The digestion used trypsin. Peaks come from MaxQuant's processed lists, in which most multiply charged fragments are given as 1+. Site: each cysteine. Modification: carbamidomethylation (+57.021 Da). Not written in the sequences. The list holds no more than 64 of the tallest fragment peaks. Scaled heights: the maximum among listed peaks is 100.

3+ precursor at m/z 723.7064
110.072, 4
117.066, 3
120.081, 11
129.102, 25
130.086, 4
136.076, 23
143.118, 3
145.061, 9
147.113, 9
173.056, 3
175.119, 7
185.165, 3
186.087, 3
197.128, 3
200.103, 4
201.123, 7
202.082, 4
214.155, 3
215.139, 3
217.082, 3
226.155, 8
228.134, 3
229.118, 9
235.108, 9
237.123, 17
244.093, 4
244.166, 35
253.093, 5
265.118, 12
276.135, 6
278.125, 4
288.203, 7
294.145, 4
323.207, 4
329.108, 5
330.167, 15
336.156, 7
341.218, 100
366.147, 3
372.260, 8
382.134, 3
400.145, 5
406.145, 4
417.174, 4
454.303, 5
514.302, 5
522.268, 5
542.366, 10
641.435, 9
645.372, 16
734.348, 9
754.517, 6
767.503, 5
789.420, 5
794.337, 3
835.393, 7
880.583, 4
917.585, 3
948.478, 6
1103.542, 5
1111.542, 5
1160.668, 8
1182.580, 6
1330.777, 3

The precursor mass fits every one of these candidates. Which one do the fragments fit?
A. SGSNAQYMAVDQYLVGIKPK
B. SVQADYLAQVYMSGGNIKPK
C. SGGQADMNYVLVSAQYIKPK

A; SGSNAQYMAVDQYLVGIKPK.

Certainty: firm
Ion assignments:
| m/z | ion |
|---|---|
| 117.066 | a2+ |
| 129.102 | y1-H2O+ |
| 130.086 | y1-NH3+ |
| 136.076 | imm(Y) |
| 145.061 | b2+ |
| 147.113 | y1+ |
| 226.155 | y2-H2O+ |
| 244.166 | y2+ |
| 329.108 | b4-NH3+ |
| 366.147 | internal-YMA |
| 372.260 | y3+ |
| 400.145 | b5-NH3+ |
| 417.174 | b5+ |
| 542.366 | y5+ |
| 641.435 | y6+ |
| 754.517 | y7+ |
| 917.585 | y8+ |
| 1160.668 | y10+ |
| 1330.777 | y12+ |